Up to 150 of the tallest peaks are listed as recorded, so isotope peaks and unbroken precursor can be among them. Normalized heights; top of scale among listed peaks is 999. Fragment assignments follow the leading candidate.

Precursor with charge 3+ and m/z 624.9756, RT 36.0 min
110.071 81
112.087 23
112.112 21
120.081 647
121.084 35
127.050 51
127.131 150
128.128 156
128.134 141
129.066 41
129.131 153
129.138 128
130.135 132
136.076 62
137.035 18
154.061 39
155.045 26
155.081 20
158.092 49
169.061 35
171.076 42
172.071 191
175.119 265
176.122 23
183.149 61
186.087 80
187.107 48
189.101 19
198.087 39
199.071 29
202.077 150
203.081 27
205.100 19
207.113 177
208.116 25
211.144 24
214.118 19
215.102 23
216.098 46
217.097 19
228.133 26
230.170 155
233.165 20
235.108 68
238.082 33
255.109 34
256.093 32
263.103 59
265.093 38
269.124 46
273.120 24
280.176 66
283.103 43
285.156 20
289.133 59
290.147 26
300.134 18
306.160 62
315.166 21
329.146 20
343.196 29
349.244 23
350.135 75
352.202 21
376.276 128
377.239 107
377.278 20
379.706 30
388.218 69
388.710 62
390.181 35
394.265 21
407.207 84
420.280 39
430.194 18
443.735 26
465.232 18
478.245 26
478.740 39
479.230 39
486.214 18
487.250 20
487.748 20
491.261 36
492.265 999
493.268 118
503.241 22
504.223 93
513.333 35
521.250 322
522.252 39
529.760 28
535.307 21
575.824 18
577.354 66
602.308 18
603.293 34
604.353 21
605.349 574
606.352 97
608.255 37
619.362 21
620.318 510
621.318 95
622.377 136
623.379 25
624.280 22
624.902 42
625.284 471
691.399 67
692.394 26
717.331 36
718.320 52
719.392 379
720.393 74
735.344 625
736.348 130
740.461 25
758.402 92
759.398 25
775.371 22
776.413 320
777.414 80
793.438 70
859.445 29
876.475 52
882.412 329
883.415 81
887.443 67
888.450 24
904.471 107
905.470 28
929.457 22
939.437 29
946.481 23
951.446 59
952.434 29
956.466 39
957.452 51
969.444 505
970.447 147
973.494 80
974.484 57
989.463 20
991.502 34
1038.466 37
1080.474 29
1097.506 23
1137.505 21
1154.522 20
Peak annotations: 175.119 (y(1)), 306.160 (y(2)), 407.207 (y(3)), 521.250 (y(4)), 620.318 (y(5)), 735.344 (y(6)), 882.412 (y(7)), 969.444 (y(8)), 1097.506 (y(9)), 1154.522 (y(10)), 377.239 (b(1)), 492.265 (b(2)), 605.349 (b(3)), 719.392 (b(4)), 776.413 (b(5)), 904.471 (b(6)), 991.502 (b(7)), 158.092 (y(1)-NH3), 289.133 (y(2)-NH3), 390.181 (y(3)-NH3), 503.241 (y(4)-H2O), 504.223 (y(4)-NH3), 602.308 (y(5)-H2O), 603.293 (y(5)-NH3), 717.331 (y(6)-H2O), 718.320 (y(6)-NH3), 1080.474 (y(9)-NH3), 1137.505 (y(10)-NH3), 758.402 (b(5)-H2O), 887.443 (b(6)-NH3), 973.494 (b(7)-H2O), 974.484 (b(7)-NH3), 349.244 (a(1)), 577.354 (a(3)), 691.399 (a(4)), 876.475 (a(6)), 172.071 (internal-NG), 186.087 (internal-GQ), 187.107 (internal-DV-CO), 198.087 (internal-QS-H2O), 207.113 (internal-SF-CO), 214.118 (internal-VN), 215.102 (internal-DV), 216.098 (internal-QS), 217.097 (internal-SF-H2O), 228.133 (internal-LN), 235.108 (internal-SF), 255.109 (internal-GQS-H2O), 263.103 (internal-FD), 273.120 (internal-GQS), 285.156 (internal-LNG), 315.166 (internal-VNT), 329.146 (internal-DVN), 350.135 (internal-SFD), 430.194 (internal-DVNT), 112.087 (imm. R-NH3), 120.081 (imm. F), 230.170 (whole tag), 127.131 (reporter), 128.128 (reporter), 128.134 (reporter), 129.131 (reporter), 129.138 (reporter), 130.135 (reporter), 121.084 (imm. F isotope), 176.122 (y(1) isotope), 208.116 (internal-SF-CO isotope), 493.268 (b(2) isotope), 522.252 (y(4) isotope), 606.352 (b(3) isotope), 621.318 (y(5) isotope), 720.393 (b(4) isotope), 736.348 (y(6) isotope), 777.414 (b(5) isotope), 883.415 (y(7) isotope), 888.450 (b(6)-NH3 isotope), 905.470 (b(6) isotope), 970.447 (y(8) isotope)
Proposed peptide: (+229.16)-FDLNGQSFDVNTMR
Match confidence: toss-up, 60%
Other possibilities: (+229.16)-FDINGQSFDVNTMR [toss-up, 40%]
I/L variants: identical fragment masses.
Neutral mass: 1871.905 Da

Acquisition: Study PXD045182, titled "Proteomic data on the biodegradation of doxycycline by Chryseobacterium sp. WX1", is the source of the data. The sample derives from Chryseobacterium sp. P567. Experimental condition: strain: WX1; material: cells; time: 24 h; medium: doxycycline degradation medium. Protein digestion was performed with trypsin. MS instrument: Orbitrap Exploris 480 | fragmentation: HCD.